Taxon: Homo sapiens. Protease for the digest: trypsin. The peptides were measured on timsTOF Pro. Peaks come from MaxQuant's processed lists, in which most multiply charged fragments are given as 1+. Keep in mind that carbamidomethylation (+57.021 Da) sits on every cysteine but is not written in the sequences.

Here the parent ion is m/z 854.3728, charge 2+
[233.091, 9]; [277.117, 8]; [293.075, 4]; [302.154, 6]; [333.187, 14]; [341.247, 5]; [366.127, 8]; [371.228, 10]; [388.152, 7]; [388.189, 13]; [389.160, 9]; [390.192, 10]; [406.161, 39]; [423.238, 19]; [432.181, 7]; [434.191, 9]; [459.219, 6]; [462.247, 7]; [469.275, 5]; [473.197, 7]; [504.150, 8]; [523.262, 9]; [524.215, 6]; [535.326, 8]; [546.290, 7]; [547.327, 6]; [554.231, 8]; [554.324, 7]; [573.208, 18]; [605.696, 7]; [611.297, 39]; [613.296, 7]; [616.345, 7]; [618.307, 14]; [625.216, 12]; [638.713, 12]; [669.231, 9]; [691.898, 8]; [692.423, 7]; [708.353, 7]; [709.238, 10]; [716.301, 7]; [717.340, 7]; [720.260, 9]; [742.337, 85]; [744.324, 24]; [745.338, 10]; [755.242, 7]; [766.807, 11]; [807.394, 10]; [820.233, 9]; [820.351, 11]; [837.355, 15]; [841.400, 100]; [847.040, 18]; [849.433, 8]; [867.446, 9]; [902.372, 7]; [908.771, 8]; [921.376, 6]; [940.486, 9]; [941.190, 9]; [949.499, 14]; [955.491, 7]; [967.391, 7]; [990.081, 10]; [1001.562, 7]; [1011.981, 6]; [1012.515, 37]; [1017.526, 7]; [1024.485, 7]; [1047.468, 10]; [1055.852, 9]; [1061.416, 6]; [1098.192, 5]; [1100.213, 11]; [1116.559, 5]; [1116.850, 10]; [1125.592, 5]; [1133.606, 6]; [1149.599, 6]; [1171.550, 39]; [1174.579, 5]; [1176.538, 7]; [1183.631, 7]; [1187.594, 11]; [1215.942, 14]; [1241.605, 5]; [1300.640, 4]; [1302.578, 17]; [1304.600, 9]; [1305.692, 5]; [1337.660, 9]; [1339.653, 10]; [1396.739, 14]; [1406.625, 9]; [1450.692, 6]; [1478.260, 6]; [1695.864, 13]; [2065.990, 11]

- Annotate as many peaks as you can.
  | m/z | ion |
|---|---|
| 277.117 | b2 |
| 388.152 | b3-H2O |
| 406.161 | b3 |
| 423.238 | y3 |
| 611.297 | y5 |
| 742.337 | y6 |
| 841.400 | y7 |
| 1171.550 | y10 |
| 1302.578 | y11 |

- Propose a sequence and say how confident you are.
  FEEMCGLVMGMFTR - high, 99%

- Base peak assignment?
  The m/z 841.400 peak is y7, meaning the last 7 residues (VMGMFTR), charge 1+.

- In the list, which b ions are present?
  b2 and b3.

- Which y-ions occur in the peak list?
  y3, y5, y6, y7, y10 and y11.

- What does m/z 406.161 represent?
  Ion b3 is the peak at m/z 406.161: the first 3 residues (FEE), charge 1+.